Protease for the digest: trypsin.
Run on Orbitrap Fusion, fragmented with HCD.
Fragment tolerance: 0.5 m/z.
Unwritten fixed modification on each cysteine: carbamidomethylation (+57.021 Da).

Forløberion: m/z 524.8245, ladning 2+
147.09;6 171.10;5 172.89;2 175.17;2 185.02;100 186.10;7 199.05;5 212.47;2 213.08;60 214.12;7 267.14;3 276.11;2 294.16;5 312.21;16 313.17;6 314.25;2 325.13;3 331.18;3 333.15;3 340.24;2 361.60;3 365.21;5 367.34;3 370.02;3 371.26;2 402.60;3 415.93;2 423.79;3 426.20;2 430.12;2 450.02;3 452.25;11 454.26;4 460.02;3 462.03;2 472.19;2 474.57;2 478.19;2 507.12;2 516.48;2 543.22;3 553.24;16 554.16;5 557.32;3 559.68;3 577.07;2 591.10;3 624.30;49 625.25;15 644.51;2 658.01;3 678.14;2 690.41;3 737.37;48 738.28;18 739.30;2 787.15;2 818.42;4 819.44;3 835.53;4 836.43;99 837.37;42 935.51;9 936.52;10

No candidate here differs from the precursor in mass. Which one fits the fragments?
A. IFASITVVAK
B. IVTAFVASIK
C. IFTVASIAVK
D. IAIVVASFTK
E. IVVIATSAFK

IVVIATSAFK, candidate E. In terms of matched b and y ions, the counts are 3 for A, 6 for B, 3 for C, 4 for D and 11 for E.

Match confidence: 0.99
Matched peaks: a2 185.02; y8 836.43; b2 213.08; y6 624.30; y7 737.37; y8+i 837.37; y7+i 738.28; b3 312.21; y5 553.24; y6+i 625.25; y4 452.25; y9 935.51; y1 147.09; y3 365.21; y5+i 554.16; y8-H2O 818.42; y2-H2O 276.11